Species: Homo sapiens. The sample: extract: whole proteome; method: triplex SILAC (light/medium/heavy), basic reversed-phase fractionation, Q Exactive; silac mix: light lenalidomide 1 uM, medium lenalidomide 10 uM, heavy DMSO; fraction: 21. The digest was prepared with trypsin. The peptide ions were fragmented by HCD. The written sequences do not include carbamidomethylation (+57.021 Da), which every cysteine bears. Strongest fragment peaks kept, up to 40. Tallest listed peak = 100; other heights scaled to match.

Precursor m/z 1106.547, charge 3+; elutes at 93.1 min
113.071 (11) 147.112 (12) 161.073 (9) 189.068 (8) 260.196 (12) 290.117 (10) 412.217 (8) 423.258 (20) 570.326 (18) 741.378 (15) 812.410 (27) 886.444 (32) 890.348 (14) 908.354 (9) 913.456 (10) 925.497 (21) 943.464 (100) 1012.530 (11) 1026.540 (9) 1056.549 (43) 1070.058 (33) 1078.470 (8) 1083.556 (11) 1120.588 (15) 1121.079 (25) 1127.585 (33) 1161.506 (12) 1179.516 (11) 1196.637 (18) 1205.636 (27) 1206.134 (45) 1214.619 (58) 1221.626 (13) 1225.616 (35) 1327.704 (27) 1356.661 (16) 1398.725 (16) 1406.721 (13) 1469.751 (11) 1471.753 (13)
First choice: GMTSESDSIGLTPGEKSELALSALGGCVFYLK (very strong)
Matched intensity: 69%; Cleavages seen: 16 of 31; Source protein: DNA mismatch repair protein Msh6 (MSH6, P52701); Organism: Homo sapiens; Order taken from the database: G1-M2, S4-E5, S6-I9, G10-L11, P13-A20, G26-V28
Fragment assignments: 147.112 [y1] | 161.073 [a2] | 189.068 [b2] | 260.196 [y2] | 290.117 [b3] | 412.217 [int. PGEK] | 423.258 [y3] | 570.326 [y4] | 886.444 [y7] | 890.348 [b9-H2O] | 943.464 [y8] | 1012.530 [y19-H2O++] | 1056.549 [y9] | 1070.058 [y20++] | 1078.470 [b11] | 1120.588 [y21++] | 1127.585 [y10] | 1161.506 [b12-H2O] | 1179.516 [b12] | 1205.636 [y23++] | 1206.134 [y23++ M+1] | 1214.619 [y11] | 1327.704 [y12] | 1406.721 [y27++]